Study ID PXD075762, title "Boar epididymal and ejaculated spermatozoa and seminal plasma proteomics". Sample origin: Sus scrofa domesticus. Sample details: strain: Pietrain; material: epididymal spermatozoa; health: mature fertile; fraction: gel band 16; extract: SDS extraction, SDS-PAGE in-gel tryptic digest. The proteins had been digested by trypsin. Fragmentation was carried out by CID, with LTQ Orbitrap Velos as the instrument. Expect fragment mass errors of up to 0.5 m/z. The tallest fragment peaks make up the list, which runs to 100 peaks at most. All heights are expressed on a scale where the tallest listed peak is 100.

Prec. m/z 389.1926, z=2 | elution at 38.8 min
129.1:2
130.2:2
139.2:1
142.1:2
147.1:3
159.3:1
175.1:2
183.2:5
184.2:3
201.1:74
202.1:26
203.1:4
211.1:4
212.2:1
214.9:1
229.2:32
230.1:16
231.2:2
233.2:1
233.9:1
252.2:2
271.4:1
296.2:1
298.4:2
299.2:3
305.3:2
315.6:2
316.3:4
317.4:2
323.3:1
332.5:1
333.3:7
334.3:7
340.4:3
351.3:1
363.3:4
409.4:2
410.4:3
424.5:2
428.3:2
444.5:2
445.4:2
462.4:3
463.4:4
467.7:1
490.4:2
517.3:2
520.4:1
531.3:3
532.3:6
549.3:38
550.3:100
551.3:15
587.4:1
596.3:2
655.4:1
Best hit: LDSEASR
Posterior probability: 0.70
Runners-up: another sequence or form (0.30)
Precursor neutral mass: 776.371 Da
Annotation: a2 at 201.1, b2-18 at 211.1, b2 at 229.2, b3-18 at 298.4, y3 at 333.3, y4 at 462.4, y5-18 at 531.3, y5-17 at 532.3, y5 at 549.3